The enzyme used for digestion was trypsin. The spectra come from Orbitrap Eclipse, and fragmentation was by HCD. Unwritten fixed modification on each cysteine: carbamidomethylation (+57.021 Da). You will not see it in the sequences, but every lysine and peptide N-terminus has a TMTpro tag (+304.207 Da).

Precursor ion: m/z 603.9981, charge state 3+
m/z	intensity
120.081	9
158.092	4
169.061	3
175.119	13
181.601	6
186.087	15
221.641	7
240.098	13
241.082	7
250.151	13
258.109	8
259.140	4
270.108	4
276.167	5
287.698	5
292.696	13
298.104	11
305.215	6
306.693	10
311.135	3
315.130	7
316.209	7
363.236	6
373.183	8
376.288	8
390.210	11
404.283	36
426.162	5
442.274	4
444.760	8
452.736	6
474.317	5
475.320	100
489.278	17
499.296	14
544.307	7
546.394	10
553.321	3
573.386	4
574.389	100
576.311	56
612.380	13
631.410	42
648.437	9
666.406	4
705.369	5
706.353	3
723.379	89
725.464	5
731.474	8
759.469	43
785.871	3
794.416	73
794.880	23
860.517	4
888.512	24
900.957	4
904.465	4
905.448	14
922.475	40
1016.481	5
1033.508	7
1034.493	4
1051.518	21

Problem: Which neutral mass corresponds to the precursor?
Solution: A neutral mass of 1808.972 Da follows from (m/z − 1.00728) × 3.

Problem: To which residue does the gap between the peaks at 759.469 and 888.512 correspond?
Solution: Delta = 129.043; match: glutamate (E) (residue mass 129.043).

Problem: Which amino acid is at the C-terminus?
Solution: Arginine (R)

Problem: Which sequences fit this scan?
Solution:
1. VAVGQEQAFSVNTR | confident

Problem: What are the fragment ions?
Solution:
475.320  b2
574.389  b3
723.379  y6
794.416  y7
576.311  y5
759.469  b5
631.410  b4
922.475  y8
404.283  b1
888.512  b6
1051.518  y9
489.278  y4
186.087  internal-GQ
905.448  y8-17
175.119  y1
240.098  internal-QE-18
390.210  y3
546.394  a3
120.081  immonium F
258.109  internal-QE
373.183  y3-17
376.288  a1
731.474  a5
315.130  internal-GQE
1033.508  y9-18
305.215  whole tag
452.736  y8-18^2+
276.167  y2
705.369  y6-18
904.465  y8-18
1034.493  y9-17
860.517  a6
259.140  y2-17
158.092  y1-17
706.353  y6-17

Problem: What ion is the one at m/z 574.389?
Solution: Ion: b3. m/z: 574.389. Corresponds to the first 3 residues (VAV), charge 1+.